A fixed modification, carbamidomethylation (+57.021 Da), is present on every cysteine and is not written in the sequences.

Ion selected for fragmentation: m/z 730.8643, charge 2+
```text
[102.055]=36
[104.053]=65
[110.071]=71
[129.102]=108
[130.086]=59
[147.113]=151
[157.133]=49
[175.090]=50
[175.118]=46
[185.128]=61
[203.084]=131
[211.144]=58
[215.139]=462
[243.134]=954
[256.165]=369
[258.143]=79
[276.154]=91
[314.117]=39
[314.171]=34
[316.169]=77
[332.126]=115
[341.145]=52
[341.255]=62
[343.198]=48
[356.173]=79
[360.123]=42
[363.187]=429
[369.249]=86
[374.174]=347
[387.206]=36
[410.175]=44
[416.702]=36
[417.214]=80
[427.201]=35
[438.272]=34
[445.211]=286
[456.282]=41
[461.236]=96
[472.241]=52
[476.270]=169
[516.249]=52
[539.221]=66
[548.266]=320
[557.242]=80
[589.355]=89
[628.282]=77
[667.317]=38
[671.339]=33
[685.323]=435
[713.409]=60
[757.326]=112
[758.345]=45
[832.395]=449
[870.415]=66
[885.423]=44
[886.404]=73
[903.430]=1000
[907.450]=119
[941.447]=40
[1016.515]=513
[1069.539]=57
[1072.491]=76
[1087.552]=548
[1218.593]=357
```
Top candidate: LEMAIAFHSNAEK - firm
Mods: none
Chemical formula: C64H101N17O20S
Share of listed intensity explained: 79%
Backbone bonds with an ion: 10 of 12
Measured neutral mass: 1459.714 Da
Order not fixed by the main ion series: L1-E2, N10-A11
Peak assignments: immonium E at 102.055, immonium M at 104.053, immonium H at 110.071, y1-H2O at 129.102, y1-NH3 at 130.086, y1 at 147.113, internal AI-CO at 157.133, internal MA-CO at 175.090, internal AI at 185.128, internal MA at 203.084, a2 at 215.139, b2 at 243.134, internal AIA at 256.165, y2-H2O at 258.143, y2 at 276.154, internal EMA-H2O at 314.117, internal MAI at 316.169, internal EMA at 332.126, internal AFH at 356.173, b3 at 374.174, internal MAIA at 387.206, internal HSNA at 410.175, y7++ at 416.702, a4 at 417.214, b4-H2O at 427.201, b4 at 445.211, y4 at 461.236, y5 at 548.266, y6-H2O at 667.317, y6 at 685.323, y7 at 832.395, y8-H2O at 885.423, y8-NH3 at 886.404, y8 at 903.430, y9 at 1016.515, y10-H2O at 1069.539, y10 at 1087.552, y11 at 1218.593

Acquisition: Experimental condition: material: cells. Proteins were subjected to digestion with trypsin. These spectra were measured on Orbitrap Fusion Lumos.